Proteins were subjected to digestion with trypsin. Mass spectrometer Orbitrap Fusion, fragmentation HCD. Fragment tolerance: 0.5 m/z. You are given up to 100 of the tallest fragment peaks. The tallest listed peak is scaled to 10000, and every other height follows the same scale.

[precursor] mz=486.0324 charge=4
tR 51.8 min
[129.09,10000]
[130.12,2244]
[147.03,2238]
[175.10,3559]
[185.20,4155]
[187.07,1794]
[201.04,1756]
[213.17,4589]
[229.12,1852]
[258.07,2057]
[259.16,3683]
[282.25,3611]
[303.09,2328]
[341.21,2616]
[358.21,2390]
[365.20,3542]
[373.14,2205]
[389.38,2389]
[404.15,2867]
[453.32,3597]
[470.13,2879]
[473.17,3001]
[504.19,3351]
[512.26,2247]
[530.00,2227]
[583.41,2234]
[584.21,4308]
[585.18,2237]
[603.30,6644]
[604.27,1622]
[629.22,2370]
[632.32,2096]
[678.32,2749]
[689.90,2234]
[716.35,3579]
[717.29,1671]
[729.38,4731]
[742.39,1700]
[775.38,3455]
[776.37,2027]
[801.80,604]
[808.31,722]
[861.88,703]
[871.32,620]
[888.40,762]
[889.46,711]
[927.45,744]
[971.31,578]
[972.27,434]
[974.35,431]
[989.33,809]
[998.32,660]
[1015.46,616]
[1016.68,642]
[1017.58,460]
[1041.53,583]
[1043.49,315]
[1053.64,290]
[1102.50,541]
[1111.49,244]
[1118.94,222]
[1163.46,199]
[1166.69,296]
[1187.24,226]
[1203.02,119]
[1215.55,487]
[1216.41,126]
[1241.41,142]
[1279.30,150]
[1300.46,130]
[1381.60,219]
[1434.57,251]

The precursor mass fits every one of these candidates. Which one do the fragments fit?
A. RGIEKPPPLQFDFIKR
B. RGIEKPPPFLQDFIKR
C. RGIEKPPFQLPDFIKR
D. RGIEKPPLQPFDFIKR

RGIEKPPFQLPDFIKR, option C.

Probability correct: 99%
Interpreted peaks: a1 (129.09); y1 (175.10); b4^2+ (229.12); y4^2+ (282.25); y2 (303.09); b6^2+ (341.21); y11^3+ (453.32); b5 or b10^2+ (584.21); b11^2+ (632.32); y5 (678.32); b12^2+ (689.90); y6 (775.38); y6 isotope (776.37); y7 (888.40); y8 (1016.68); y8 isotope (1017.58); b9 (1053.64); y9 (1163.46); b10 (1166.69)